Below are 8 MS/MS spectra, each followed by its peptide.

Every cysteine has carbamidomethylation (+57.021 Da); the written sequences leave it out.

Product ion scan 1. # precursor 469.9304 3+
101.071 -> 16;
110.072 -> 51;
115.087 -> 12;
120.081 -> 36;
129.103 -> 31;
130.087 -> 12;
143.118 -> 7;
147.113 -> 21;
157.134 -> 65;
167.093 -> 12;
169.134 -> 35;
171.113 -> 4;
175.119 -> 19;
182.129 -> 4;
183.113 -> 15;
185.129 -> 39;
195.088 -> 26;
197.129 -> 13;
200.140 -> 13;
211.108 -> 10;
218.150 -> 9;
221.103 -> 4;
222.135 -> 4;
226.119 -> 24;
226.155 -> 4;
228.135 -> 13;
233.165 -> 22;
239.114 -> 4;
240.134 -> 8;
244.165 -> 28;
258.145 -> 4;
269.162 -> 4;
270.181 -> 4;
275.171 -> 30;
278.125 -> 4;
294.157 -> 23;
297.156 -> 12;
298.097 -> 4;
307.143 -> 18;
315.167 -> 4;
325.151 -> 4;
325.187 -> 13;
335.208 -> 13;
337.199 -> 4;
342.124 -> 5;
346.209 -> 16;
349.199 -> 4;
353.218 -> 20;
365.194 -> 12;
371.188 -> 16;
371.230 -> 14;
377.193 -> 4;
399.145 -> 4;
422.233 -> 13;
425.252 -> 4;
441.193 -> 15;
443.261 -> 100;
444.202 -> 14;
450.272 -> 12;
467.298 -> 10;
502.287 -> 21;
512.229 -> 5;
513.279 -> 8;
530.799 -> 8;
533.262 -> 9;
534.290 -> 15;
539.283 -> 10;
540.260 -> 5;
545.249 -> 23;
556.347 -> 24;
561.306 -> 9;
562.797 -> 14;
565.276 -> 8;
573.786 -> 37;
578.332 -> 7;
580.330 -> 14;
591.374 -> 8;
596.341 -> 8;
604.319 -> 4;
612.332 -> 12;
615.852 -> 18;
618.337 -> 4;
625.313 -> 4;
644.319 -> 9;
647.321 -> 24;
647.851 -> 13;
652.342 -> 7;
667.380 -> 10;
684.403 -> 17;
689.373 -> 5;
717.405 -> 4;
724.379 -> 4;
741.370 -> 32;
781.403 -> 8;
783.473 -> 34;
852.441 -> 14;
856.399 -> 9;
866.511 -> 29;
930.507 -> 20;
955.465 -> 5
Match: LAVGHM(ox)VQLPAGAK [0.99]
Fragment annotation:
m/z 101.071: imm. Q
m/z 110.072: imm. H
m/z 129.103: y1-H2O
m/z 130.087: y1-NH3
m/z 147.113: y1
m/z 157.134: a2
m/z 185.129: b2
m/z 200.140: y2-H2O
m/z 218.150: y2
m/z 222.135: y5^2
m/z 226.119: int PAG
m/z 228.135: int AVG
m/z 258.145: y3-NH3
m/z 275.171: y3
m/z 294.157: int VGH
m/z 297.156: int PAGA
m/z 342.124: int GHM(ox)
m/z 346.209: y4
m/z 365.194: int AVGH
m/z 441.193: int VGHM(ox)
m/z 443.261: y5
m/z 502.287: y10-CH4SO^2
m/z 512.229: int HM(ox)VQ
m/z 530.799: y11-CH4SO^2
m/z 534.290: y10^2
m/z 556.347: y6
m/z 562.797: y11^2
m/z 580.330: y12-CH4SO^2
m/z 612.332: y12^2
m/z 615.852: y13-CH4SO^2
m/z 625.313: b6
m/z 647.851: y13^2
m/z 667.380: y7-NH3
m/z 684.403: y7
m/z 724.379: b7
m/z 783.473: y8
m/z 852.441: b8
m/z 866.511: y9-CH4SO
m/z 930.507: y9

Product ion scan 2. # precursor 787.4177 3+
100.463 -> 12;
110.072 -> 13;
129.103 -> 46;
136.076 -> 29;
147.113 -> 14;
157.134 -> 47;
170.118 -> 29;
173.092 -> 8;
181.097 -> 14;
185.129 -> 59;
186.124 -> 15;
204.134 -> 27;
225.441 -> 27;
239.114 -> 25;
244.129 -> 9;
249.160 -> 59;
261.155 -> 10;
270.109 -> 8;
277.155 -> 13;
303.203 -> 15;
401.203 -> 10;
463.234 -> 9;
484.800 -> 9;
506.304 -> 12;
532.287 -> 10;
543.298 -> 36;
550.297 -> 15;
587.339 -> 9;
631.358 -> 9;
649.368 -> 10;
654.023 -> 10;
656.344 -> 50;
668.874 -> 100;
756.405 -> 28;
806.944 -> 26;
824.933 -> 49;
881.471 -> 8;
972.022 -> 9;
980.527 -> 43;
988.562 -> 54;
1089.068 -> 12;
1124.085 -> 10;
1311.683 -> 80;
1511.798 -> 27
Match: IATDPTIHTVPEGRPVNVCVGK [0.99]
Fragment annotation:
m/z 110.072: imm. H
m/z 129.103: y1-H2O
m/z 147.113: y1
m/z 157.134: a2
m/z 173.092: int AT
m/z 185.129: b2
m/z 186.124: y2-H2O
m/z 204.134: y2
m/z 239.114: int HT
m/z 303.203: y3
m/z 401.203: b4
m/z 463.234: y4
m/z 543.298: y10^2
m/z 550.297: int PTIHT
m/z 649.368: int PTIHTV
m/z 656.344: y12^2
m/z 756.405: y14^2
m/z 824.933: y15^2
m/z 881.471: y16^2
m/z 980.527: y18^2
m/z 1124.085: y21^2
m/z 1311.683: y12
m/z 1511.798: y14

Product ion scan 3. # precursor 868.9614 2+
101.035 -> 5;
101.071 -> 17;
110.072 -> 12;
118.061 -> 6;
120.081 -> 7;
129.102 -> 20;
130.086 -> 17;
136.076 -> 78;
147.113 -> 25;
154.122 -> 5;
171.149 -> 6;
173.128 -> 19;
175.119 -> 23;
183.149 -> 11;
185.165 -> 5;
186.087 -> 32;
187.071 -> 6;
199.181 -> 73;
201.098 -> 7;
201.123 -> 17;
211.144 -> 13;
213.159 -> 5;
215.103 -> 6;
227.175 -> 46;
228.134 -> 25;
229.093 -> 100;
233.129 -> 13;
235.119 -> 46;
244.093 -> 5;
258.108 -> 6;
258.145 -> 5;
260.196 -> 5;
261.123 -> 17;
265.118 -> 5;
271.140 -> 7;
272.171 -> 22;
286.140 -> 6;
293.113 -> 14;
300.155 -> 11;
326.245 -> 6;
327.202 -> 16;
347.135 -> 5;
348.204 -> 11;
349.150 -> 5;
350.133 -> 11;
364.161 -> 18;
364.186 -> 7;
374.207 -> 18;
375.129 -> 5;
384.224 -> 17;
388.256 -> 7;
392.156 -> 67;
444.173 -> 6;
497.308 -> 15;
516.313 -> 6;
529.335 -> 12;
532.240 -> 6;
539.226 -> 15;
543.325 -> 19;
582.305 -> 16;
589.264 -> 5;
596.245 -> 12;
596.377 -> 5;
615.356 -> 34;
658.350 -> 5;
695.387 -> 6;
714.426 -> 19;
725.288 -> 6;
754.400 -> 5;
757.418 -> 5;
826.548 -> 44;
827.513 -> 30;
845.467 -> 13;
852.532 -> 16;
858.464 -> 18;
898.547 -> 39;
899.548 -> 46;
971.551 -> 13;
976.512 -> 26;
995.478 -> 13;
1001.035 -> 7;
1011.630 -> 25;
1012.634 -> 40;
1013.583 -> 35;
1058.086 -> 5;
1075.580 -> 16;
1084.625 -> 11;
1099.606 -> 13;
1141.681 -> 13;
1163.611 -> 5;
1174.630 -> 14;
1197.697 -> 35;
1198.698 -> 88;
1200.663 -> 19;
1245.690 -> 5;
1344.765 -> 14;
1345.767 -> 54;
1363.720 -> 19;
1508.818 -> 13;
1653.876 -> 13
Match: YPLYTQITVDIGTPR [0.99]
Fragment annotation:
m/z 101.071: imm. Q
m/z 136.076: imm. Y
m/z 175.119: y1
m/z 233.129: a2
m/z 261.123: b2
m/z 272.171: y2
m/z 374.207: b3
m/z 543.325: y5
m/z 658.350: y6
m/z 757.418: y7
m/z 858.464: y8
m/z 971.551: y9
m/z 1099.606: y10
m/z 1200.663: y11
m/z 1363.720: y12

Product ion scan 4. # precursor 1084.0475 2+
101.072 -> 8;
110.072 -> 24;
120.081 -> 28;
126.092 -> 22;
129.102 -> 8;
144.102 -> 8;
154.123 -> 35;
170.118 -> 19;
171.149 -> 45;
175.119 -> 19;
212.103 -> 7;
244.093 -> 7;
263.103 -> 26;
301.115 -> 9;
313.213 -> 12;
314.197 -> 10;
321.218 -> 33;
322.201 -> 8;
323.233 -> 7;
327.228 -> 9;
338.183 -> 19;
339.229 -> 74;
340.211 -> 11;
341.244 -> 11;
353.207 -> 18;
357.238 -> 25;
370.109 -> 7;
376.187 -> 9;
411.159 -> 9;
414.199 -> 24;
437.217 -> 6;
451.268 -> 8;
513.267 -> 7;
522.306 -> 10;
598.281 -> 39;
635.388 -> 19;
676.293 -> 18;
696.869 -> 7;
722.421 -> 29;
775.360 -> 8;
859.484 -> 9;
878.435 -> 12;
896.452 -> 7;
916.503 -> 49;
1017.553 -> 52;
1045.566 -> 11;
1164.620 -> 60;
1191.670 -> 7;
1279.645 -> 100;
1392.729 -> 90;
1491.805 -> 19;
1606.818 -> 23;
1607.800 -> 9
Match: FDLGQDVIDFTGHSLALYR [0.99]
Fragment annotation:
m/z 101.072: imm. Q
m/z 110.072: imm. H
m/z 120.081: imm. F
m/z 175.119: y1
m/z 244.093: int QD
m/z 263.103: b2
m/z 301.115: int GQD
m/z 338.183: y2
m/z 376.187: b3
m/z 414.199: int DLGQ
m/z 451.268: y3
m/z 522.306: y4
m/z 635.388: y5
m/z 676.293: b6
m/z 696.869: y12^2
m/z 722.421: y6
m/z 775.360: b7
m/z 859.484: y7
m/z 896.452: y16^2
m/z 916.503: y8
m/z 1017.553: y9
m/z 1164.620: y10
m/z 1279.645: y11
m/z 1392.729: y12
m/z 1491.805: y13
m/z 1606.818: y14

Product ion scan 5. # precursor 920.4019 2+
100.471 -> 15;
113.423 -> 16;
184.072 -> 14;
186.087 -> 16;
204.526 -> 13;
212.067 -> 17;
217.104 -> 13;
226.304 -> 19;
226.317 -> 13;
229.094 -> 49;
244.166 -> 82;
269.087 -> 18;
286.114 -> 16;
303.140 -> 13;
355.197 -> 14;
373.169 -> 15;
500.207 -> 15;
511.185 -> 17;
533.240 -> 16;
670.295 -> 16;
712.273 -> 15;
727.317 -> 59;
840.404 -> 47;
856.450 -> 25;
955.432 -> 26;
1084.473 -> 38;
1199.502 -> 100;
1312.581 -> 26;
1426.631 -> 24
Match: NNGQNLDEDLGHCEPK [0.99]
Fragment annotation:
m/z 186.087: int GQ
m/z 212.067: b2-NH3
m/z 229.094: b2
m/z 244.166: y2
m/z 269.087: b3-NH3
m/z 286.114: b3
m/z 355.197: y3-H2O
m/z 511.185: b5-NH3
m/z 533.240: y4
m/z 670.295: y5
m/z 727.317: y6
m/z 840.404: y7
m/z 955.432: y8
m/z 1084.473: y9
m/z 1199.502: y10
m/z 1312.581: y11
m/z 1426.631: y12

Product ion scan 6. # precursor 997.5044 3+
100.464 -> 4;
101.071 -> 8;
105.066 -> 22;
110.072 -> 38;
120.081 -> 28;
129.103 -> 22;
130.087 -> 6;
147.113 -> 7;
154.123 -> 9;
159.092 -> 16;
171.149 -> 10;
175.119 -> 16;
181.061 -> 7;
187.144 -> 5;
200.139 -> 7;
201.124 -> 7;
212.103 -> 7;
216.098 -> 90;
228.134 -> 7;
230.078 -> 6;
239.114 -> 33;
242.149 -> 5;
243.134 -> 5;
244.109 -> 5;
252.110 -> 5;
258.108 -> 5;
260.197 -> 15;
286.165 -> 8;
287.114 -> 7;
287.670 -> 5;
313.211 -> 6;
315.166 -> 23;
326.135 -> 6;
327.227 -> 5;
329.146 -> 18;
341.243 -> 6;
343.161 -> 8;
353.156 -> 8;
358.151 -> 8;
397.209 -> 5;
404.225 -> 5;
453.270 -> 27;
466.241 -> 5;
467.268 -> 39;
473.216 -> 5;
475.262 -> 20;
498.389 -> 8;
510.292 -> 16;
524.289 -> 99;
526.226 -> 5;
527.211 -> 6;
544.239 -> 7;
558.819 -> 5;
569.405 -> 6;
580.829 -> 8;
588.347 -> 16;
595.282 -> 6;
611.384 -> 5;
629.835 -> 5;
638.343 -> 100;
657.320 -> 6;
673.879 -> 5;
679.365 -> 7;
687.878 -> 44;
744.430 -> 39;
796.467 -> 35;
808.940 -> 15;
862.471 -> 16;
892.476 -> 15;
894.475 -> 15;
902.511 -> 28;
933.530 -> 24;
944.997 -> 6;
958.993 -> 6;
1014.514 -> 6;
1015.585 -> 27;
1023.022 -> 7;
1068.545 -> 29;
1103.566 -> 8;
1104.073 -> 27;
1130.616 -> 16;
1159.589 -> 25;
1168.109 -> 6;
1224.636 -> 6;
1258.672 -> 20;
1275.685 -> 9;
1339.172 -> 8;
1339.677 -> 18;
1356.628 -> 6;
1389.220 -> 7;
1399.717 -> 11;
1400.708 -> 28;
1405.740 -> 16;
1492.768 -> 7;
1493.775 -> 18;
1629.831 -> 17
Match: SQVNDLQATFSGIHSFQDLSAGVLAQTR [0.99]
Fragment annotation:
m/z 101.071: imm. Q
m/z 110.072: imm. H
m/z 120.081: imm. F
m/z 175.119: y1
m/z 216.098: b2
m/z 228.134: int AGV
m/z 286.165: y5-NH3^2
m/z 315.166: b3
m/z 329.146: int VND
m/z 343.161: int NDL
m/z 404.225: y3
m/z 475.262: y4
m/z 526.226: b5-H2O
m/z 527.211: b5-NH3
m/z 544.239: b5
m/z 588.347: y5
m/z 629.835: y12^2
m/z 657.320: b6
m/z 744.430: y7
m/z 902.511: y9
m/z 1015.585: y10
m/z 1103.566: y21^2
m/z 1130.616: y11
m/z 1258.672: y12
m/z 1405.740: y13
m/z 1492.768: y14
m/z 1629.831: y15

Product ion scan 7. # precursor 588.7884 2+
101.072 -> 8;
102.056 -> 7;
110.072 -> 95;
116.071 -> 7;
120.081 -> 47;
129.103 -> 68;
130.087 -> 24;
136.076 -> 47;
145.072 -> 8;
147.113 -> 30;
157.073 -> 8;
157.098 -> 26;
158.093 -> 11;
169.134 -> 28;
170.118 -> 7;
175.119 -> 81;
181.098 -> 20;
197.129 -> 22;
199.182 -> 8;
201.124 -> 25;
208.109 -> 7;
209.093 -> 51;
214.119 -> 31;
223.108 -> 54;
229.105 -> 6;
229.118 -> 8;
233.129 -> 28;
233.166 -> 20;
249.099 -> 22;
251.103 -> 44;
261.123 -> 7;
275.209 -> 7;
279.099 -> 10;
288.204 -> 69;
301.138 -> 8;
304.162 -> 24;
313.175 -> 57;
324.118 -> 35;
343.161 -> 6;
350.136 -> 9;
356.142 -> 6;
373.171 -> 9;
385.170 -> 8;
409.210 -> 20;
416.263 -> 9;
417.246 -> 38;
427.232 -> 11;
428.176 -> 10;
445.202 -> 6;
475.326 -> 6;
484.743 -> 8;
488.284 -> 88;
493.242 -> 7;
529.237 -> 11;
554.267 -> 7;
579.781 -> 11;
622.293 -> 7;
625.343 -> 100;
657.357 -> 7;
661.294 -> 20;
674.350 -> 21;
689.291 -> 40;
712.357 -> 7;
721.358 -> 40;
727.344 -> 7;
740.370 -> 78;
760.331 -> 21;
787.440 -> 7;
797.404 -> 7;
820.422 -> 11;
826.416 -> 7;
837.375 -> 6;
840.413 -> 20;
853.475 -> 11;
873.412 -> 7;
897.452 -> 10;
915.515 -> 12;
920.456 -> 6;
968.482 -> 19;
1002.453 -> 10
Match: (pyro)-QPDLDHALER [0.99]
Fragment annotation:
m/z 101.072: imm. Q
m/z 102.056: imm. E
m/z 110.072: imm. H
m/z 158.093: y1-NH3
m/z 175.119: y1
m/z 181.098: a2
m/z 201.124: int DL-CO
m/z 209.093: b2
m/z 229.118: int DL
m/z 304.162: y2
m/z 313.175: y5^2
m/z 324.118: b3
m/z 417.246: y3
m/z 427.232: y7^2
m/z 484.743: y8^2
m/z 488.284: y4
m/z 579.781: p-H2O^2
m/z 625.343: y5
m/z 661.294: a6
m/z 689.291: b6
m/z 740.370: y6
m/z 760.331: b7
m/z 873.412: b8
m/z 968.482: y8
m/z 1002.453: b9

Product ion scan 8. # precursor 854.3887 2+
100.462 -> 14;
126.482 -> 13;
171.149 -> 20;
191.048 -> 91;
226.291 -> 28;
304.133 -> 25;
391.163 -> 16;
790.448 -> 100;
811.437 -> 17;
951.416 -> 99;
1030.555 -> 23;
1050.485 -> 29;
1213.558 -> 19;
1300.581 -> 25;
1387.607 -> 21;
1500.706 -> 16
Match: M(ox)IFSYVGENAEFER [0.90]
Fragment annotation:
m/z 951.416: y8
m/z 1050.485: y9
m/z 1213.558: y10
m/z 1300.581: y11
m/z 1387.607: b12-NH3

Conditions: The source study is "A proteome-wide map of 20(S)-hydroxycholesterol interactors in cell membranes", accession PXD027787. The sample was obtained from Mus musculus. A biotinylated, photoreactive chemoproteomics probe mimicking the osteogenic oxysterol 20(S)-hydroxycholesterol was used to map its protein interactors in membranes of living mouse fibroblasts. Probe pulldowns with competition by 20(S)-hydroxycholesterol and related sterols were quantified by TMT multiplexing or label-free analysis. Sample conditions: strain: NIH3T3; material: cell lysate; extract: biotinylated 20(S)-hydroxycholesterol probe pulldown. The proteins had been digested by trypsin. Fragmentation used: HCD.